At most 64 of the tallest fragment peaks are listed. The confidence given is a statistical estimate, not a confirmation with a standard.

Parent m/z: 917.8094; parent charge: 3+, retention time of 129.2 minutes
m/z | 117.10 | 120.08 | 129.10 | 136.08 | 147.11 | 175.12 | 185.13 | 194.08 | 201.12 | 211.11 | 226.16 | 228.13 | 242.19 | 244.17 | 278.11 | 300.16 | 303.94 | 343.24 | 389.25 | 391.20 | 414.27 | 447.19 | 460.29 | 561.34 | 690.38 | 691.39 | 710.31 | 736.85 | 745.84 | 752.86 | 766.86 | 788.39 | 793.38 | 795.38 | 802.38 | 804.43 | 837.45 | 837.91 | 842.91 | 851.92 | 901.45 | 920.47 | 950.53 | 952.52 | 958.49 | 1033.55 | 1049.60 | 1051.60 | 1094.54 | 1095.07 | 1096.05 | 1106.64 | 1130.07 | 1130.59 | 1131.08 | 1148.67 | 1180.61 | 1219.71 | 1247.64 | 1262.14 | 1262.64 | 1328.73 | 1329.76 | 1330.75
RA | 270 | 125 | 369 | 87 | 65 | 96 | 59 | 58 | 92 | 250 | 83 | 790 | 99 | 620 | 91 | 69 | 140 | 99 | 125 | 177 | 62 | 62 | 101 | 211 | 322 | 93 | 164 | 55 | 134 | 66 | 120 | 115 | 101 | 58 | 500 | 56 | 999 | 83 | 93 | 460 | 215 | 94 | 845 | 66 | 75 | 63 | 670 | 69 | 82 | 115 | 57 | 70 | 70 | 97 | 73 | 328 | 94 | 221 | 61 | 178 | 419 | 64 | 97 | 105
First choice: IKEDEDDKTVMDLAVVLFETATLR - 0.99
Modified residues: none
Molecular formula: C120H199N29O42S
Precursor mass error: +0.6 ppm
Explained intensity: 53%
Order taken from the database: I1-K2, E3-D12, T22-L23
Peak assignments: F immonium = 120.08, y1 = 175.12, internal LA = 185.13, internal TV = 201.12, b2 = 242.19, internal DLA = 300.16, a3 = 343.24, y3 = 389.25, internal TVMD = 447.19, y4 = 460.29, y5 = 561.34, y6 = 690.38, b12++ = 710.31, b13++ = 766.86, b14-H2O++ = 793.38, b14++ = 802.38, y7 = 837.45, b15-H2O++ = 842.91, b15++ = 851.92, b16++ = 901.45, y8 = 950.53, y9 = 1049.60, b19++ = 1096.05, y10 = 1148.67, y11 = 1219.71

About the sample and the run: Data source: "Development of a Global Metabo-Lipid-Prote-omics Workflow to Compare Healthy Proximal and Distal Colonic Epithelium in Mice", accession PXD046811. organism=Mus musculus. The sample: genotype: wild type; health: healthy. For digestion, trypsin was used. Which instrument and fragmentation? Q Exactive HF-X and HCD.